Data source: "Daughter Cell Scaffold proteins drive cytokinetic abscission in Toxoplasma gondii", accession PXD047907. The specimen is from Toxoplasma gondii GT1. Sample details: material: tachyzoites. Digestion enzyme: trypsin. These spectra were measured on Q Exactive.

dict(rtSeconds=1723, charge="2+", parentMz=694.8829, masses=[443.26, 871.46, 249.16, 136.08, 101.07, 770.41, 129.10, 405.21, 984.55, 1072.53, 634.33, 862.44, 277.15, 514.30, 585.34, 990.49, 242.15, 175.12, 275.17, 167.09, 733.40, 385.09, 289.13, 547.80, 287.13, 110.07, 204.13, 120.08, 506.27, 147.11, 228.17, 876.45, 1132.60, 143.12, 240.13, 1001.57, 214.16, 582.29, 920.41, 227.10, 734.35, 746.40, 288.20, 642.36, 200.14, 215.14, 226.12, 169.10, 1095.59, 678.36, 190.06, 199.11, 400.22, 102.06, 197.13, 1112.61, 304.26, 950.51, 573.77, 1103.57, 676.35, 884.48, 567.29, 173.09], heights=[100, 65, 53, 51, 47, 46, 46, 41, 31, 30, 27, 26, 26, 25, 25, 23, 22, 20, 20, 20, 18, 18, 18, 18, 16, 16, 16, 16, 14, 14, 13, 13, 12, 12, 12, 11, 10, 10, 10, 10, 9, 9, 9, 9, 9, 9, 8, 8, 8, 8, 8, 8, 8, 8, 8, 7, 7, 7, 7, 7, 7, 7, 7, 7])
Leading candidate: YLQLTGQAAPAAGK (99%)
PTMs: none | Formula: C62H101N17O19 | Calculated mass: 1387.7460 Da | Precursor mass error: +3.8 ppm | Intensity explained: 60% | Cleavages seen: 10 of 13 | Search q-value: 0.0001
Fragment annotation: 101.07 [immonium Q] | 129.10 [y1-H2O+] | 136.08 [immonium Y] | 147.11 [y1+] | 169.10 [int AP] | 197.13 [int LT-H2O] | 204.13 [y2+] | 214.16 [int LQ-CO] | 215.14 [int LT] | 240.13 [int AAP] | 242.15 [int LQ] | 249.16 [a2+] | 275.17 [y3+] | 277.15 [b2+] | 287.13 [int TGQ] | 400.22 [int QLTG] | 405.21 [b3+] | 443.26 [y5+] | 514.30 [y6+] | 547.80 [y12-H2O++] | 585.34 [y7+] | 770.41 [y9+] | 871.46 [y10+] | 984.55 [y11+] | 1095.59 [y12-NH3+] | 1112.61 [y12+]